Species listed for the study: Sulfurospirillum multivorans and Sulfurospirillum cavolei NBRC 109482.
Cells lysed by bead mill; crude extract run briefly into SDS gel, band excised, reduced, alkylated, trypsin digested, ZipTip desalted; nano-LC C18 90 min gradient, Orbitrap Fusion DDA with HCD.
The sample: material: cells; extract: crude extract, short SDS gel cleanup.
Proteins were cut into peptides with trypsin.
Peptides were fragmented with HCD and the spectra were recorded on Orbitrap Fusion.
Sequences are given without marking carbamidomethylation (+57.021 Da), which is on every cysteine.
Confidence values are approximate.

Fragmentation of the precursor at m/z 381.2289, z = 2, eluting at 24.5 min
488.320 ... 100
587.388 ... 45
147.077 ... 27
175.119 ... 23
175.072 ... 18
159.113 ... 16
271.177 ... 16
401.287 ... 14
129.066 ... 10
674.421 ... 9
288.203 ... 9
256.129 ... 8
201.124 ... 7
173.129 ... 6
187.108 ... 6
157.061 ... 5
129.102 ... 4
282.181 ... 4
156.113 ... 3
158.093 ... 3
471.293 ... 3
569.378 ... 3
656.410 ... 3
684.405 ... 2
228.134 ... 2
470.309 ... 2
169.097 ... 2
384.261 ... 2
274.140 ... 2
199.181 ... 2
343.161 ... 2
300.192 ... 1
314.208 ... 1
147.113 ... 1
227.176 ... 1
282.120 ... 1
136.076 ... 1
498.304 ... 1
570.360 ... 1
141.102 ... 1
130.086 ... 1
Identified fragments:
488.320	y4+
587.388	y5+
147.077	a2+
175.119	y1+
175.072	b2+
159.113	int. SV-CO
271.177	y2-NH3+
401.287	y3+
674.421	y6+
288.203	y2+
256.129	b3-H2O+
201.124	int. SI
173.129	int. SI-CO
187.108	int. SV
157.061	b2-H2O+
282.181	int. VSI-H2O
158.093	y1-NH3+
471.293	y4-NH3+
569.378	y5-H2O+
656.410	y6-H2O+
470.309	y4-H2O+
169.097	int. SV-H2O
384.261	y3-NH3+
274.140	b3+
199.181	int. II-CO
343.161	b4-H2O+
300.192	int. VSI
314.208	int. SII
227.176	int. II
570.360	y5-NH3+
Proposed peptides:
  SSVSIIR | 0.99
Molecular formula: C32H60N10O11
Calculated mass: 760.4443 Da
Error: -1.4 ppm
Explained intensity: 92%
Bond coverage: 6 of 6
Measured neutral mass: 760.443 Da
Order not fixed by the main ion series: none